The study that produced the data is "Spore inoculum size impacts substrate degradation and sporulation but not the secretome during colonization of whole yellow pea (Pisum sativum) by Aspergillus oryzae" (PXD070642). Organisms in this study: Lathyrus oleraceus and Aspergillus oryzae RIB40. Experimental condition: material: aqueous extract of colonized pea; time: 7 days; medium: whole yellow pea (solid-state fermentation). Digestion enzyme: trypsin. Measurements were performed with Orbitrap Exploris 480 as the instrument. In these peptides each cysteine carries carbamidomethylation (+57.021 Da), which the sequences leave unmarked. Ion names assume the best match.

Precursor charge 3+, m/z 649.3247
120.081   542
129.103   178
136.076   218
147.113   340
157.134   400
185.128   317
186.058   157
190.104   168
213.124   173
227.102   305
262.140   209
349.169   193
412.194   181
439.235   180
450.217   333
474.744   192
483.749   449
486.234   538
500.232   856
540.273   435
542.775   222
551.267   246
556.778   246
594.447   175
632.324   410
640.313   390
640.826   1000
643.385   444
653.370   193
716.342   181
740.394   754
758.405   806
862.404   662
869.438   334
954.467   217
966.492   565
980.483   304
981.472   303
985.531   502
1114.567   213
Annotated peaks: 740.394 is y6 | 966.492 is y8 | 483.749 is y8^2+ | 540.273 is y4 | 869.438 is y7 | 980.483 is b9 | 136.076 is imm. Y | 653.370 is y5 | 474.744 is y8-H2O^2+ | 439.235 is y3
Shortlist:
#1 IHGQTIDTNPESLTYTR [90%]
Elemental formula: C83H132N24O30; Calculated mass: 1944.9541 Da; Error: -0.9 ppm; Intensity explained: 25%; From protein: Aldehyde dehydrogenase (AO090023000467, Q2UHF6); Location: 135-151; Protein's organism: Aspergillus oryzae; Observed mass: 1944.952 Da; Order not shown by the fragments: I1-N9, Y15-R17